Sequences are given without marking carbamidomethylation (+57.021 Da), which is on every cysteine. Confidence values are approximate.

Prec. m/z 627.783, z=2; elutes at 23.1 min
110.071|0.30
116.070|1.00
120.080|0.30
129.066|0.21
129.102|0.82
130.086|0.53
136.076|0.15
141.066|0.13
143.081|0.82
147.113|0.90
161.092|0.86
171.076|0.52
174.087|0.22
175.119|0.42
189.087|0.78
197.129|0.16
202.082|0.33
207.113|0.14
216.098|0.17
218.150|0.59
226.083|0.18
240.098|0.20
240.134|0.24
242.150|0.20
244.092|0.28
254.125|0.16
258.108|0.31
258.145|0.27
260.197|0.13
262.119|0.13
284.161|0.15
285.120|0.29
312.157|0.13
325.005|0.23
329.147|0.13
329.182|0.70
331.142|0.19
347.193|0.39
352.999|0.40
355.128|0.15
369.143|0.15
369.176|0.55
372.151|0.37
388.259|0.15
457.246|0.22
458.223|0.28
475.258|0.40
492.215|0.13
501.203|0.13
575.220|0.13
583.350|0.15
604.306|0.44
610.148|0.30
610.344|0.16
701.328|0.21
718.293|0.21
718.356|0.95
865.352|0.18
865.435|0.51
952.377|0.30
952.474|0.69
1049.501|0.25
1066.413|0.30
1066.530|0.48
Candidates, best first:
#1 STNSFNEQEAK [99%]
Mods: none
Calculated mass: 1253.5524 Da
Protein: Exportin-7 (XPO7, Q9UIA9)
Measured neutral mass: 1253.551 Da
Order taken from the database: S1-T2, N3-Q8
Fragment ions:
110.071|0.30 ?
116.070|1.00 ?
120.080|0.30 immonium F
129.066|0.21 ?
129.102|0.82 y1-H2O
130.086|0.53 y1-NH3
136.076|0.15 ?
141.066|0.13 ?
143.081|0.82 ?
147.113|0.90 y1
161.092|0.86 a2
171.076|0.52 b2-H2O
174.087|0.22 ?
175.119|0.42 ?
189.087|0.78 b2
197.129|0.16 ?
202.082|0.33 ?
207.113|0.14 ?
216.098|0.17 ?
218.150|0.59 y2
226.083|0.18 ?
240.098|0.20 ?
240.134|0.24 ?
242.150|0.20 ?
244.092|0.28 ?
254.125|0.16 ?
258.108|0.31 ?
258.145|0.27 ?
260.197|0.13 ?
262.119|0.13 ?
284.161|0.15 ?
285.120|0.29 b3-H2O
312.157|0.13 ?
325.005|0.23 ?
329.147|0.13 QEA internal
329.182|0.70 y3-H2O
331.142|0.19 ?
347.193|0.39 y3
352.999|0.40 ?
355.128|0.15 ?
369.143|0.15 ?
369.176|0.55 ?
372.151|0.37 b4-H2O
388.259|0.15 ?
457.246|0.22 ?
458.223|0.28 y4-NH3
475.258|0.40 ?
492.215|0.13 ?
501.203|0.13 ?
575.220|0.13 ?
583.350|0.15 ?
604.306|0.44 ?
610.148|0.30 ?
610.344|0.16 ?
701.328|0.21 ?
718.293|0.21 ?
718.356|0.95 ?
865.352|0.18 ?
865.435|0.51 ?
952.377|0.30 ?
952.474|0.69 ?
1049.501|0.25 ?
1066.413|0.30 ?
1066.530|0.48 ?

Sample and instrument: Species: Homo sapiens. Experimental condition: clinical group: histologically normal; time: adult; material: adrenal gland; extract: SDS-PAGE gel protein fractionation; method: gel fractionation, LTQ Orbitrap Elite; fraction: 08. The technique used to fragment the peptides was HCD.